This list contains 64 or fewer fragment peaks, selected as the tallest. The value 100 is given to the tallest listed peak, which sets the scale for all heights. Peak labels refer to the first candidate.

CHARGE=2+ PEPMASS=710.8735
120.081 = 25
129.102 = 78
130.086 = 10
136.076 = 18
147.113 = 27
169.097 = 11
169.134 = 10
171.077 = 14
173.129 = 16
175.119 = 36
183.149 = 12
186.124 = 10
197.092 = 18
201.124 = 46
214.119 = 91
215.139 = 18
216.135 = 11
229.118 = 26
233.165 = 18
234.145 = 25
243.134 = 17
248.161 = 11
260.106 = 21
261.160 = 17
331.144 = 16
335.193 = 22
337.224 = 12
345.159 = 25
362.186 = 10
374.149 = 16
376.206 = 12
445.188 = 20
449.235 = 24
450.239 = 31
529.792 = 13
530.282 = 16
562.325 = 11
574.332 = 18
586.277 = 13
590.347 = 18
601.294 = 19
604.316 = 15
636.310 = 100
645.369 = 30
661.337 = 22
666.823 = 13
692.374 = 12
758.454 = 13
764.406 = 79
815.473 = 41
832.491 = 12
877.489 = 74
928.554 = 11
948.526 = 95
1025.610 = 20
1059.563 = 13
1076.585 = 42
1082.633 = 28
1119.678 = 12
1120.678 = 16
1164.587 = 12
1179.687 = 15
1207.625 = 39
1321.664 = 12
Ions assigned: y1 +R at 175.119; y5 at 636.310; y6 +K at 764.406; y7 +L at 877.489; y8 +A at 948.526; y9 +Q at 1076.585; y10 +M at 1207.625; y10^2 at 604.316; y11 +N at 1321.664; y11^2 at 661.337; b2 +VN at 214.119; b3 +M at 345.159; y9-NH3 at 1059.563; y9-H2O^2 at 529.792; y9-NH3^2 at 530.282; b2-NH3 at 197.092; a2 at 186.124; int MQ at 260.106; int MQA at 331.144; int NMQ at 374.149; int NMQA at 445.188; imm F at 120.081
Call: VNMQALKGQFER
Confidence: 0.99
Calculated mass: 1419.7293 Da; Bond coverage: 8 of 11; From protein: Myosin-11 (MYH11, P35749); Location: 1567-1578; Measured neutral mass: 1419.732 Da; Stretches of unproven order: G8-E11

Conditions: Species of origin: Homo sapiens. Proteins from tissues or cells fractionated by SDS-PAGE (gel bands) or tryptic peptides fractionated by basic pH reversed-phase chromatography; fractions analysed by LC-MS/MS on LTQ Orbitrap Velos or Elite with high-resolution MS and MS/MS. Sample conditions: clinical group: histologically normal; time: adult; material: gallbladder; extract: basic reversed-phase peptide fractionation; method: basic reversed-phase fractionation, LTQ Orbitrap Elite; fraction: 19. The technique used to fragment the peptides was HCD.